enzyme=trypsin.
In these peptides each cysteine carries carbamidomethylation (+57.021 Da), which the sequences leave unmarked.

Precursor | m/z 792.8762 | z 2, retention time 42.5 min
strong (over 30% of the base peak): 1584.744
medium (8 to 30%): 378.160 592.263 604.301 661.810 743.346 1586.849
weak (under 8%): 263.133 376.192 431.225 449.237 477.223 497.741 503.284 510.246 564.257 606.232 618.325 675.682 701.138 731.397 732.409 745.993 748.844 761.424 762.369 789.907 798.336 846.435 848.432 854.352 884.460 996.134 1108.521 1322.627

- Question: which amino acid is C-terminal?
  Arginine, R.

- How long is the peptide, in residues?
  Number of residues: 13.

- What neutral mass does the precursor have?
  Mass (neutral) 1583.738 Da, computed as (m/z − 1.00728) × 2.

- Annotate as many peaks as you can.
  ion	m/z
y4	503.284
y5 +D	618.325
y6 +L	731.397
y7 +D	846.435
y9 +DF	1108.521
y10^2 +V	604.301
y11 +D	1322.627
y11^2	661.810
y12^2 +Y	743.346
b3 +VYD	378.160
b5 +VD	592.263
b7 +FD	854.352
parent	1584.744

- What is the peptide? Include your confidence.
  VYDVDFDLDKEAR (confidence 0.99)

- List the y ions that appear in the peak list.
  y4, y5, y6, y7, y9, y10, y11 and y12.

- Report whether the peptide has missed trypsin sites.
  Missed cleavage count: 1; located after K10.

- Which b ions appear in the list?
  b3, b5 and b7.

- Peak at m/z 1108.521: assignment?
  m/z: 1108.521 | Ion: y9 | Description: the last 9 residues (DFDLDKEAR), charge 1+